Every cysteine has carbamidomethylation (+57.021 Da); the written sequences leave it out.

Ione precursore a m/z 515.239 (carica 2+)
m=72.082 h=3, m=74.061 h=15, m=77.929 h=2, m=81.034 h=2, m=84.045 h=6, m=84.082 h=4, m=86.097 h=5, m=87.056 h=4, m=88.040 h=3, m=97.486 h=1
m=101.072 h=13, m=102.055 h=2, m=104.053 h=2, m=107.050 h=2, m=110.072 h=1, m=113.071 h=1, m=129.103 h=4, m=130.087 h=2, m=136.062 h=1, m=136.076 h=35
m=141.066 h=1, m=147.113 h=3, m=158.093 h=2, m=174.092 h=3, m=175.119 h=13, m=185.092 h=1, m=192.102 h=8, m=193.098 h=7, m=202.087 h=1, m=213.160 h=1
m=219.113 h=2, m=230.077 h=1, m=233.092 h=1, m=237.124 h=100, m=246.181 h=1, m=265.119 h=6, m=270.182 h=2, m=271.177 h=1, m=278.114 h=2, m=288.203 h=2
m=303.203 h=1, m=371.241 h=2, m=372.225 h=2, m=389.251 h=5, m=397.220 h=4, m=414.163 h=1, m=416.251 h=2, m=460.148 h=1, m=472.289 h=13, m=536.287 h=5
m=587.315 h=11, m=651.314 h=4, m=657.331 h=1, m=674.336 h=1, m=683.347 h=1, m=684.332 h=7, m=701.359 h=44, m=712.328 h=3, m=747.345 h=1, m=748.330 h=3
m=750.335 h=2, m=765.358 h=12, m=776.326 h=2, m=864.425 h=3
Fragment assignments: y1 175.119, y2 288.203, y3 389.251, y4 536.287, y5 651.314, y6 765.358, b2 265.119, y1-NH3 158.093, y2-NH3 271.177, y3-H2O 371.241, y3-NH3 372.225, y4-CH4SO 472.289, y5-CH4SO 587.315, y6-CH4SO 701.359, y6-H2O 747.345, y6-NH3 748.330, y7-CH4SO 864.425, a1 74.061, a2 237.124, internal-ND 230.077, internal-YN 278.114, imm(L/I) 86.097, imm(N) 87.056, imm(D) 88.040, imm(M) 104.053, imm(Y) 136.076
Proposed peptides: {"TYNDM[+15.9949]TIR": "99%"}
Modified residues: oxidation on M5
Molecular formula: C42H68N12O16S
Calculated mass: 1028.4597 Da
Intensity explained: 74%
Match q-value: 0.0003
Measured neutral mass: 1028.463 Da
Residues the ladder does not order: T1-Y2

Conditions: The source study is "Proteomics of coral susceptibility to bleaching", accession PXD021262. Recorded for this sample: organism: Montipora capitata; material: coral tissue and skeletal matrix. The protease here was trypsin. The mass spectrometer used was Q Exactive, with HCD as the fragmentation method.